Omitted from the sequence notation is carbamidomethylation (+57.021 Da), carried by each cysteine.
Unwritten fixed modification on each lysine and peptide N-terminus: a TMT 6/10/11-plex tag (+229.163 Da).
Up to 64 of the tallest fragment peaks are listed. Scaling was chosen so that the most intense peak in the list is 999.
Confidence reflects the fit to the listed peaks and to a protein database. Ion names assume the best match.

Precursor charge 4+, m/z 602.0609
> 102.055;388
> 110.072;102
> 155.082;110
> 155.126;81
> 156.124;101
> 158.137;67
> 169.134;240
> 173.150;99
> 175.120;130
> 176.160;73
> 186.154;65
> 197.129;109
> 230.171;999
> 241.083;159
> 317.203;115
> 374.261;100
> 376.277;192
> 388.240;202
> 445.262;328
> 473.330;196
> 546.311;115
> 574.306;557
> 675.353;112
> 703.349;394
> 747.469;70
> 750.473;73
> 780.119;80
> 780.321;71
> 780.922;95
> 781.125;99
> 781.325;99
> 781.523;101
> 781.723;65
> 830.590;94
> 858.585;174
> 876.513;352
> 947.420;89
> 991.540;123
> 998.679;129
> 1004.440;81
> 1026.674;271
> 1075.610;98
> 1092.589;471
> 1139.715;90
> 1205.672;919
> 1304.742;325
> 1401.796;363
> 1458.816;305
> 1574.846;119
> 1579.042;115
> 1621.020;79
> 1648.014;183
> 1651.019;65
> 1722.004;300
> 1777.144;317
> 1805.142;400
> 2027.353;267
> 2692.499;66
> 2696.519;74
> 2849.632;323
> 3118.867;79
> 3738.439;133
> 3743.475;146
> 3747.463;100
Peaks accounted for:
ion	m/z
y1 +R	175.120
y4 +QKS	747.469
y5 +E	876.513
y6 +D	991.540
y7 +T	1092.589
y8 +L	1205.672
y9 +V	1304.742
y10 +P	1401.796
y11 +G	1458.816
b1 +S	317.203
b2 +A	388.240
b3 +G	445.262
b4 +E	574.306
b5 +E	703.349
b7 +ED	947.420
b8 +G	1004.440
a4	546.311
a5	675.353
E immonium	102.055
cleaved tag	230.171
Leading candidate: SAGEEEDGPVLTDEQKSR, very strong, 99%
Chemical formula: C94[13C]8H167N25[15N]2O39; Calculated mass: 2404.2124 Da; Error: +0.9 ppm; Explained intensity: 52%; Cleavages seen: 14 of 17; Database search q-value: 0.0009; From protein: ADP-ribosylation factor-like protein 6-interacting protein 4 (ARL6IP4, Q66PJ3); Residues: 148-165; Measured neutral mass: 2404.214 Da

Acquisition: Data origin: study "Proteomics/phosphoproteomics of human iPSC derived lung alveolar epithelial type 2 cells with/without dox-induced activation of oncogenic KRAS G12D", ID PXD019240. Sample source (organism): Homo sapiens. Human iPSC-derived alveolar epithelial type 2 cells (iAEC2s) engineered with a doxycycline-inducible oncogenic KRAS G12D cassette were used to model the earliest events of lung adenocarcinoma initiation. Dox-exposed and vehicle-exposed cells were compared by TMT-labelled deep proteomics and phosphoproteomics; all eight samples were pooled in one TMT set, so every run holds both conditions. Conditions of this sample: strain: iPSC line with NKX2-1 GFP and SFTPC tdTomato reporters; material: iPSC-derived alveolar epithelial type 2 cells; genotype: doxycycline-inducible KRAS G12D in AAVS1; extract: whole proteome; tmt mix: doxycycline vs vehicle. Proteins were cut into peptides with trypsin. Measurements were performed with Q Exactive HF-X as the instrument. The peak lists were processed by MaxQuant, which moves fragments of known charge to their 1+ m/z.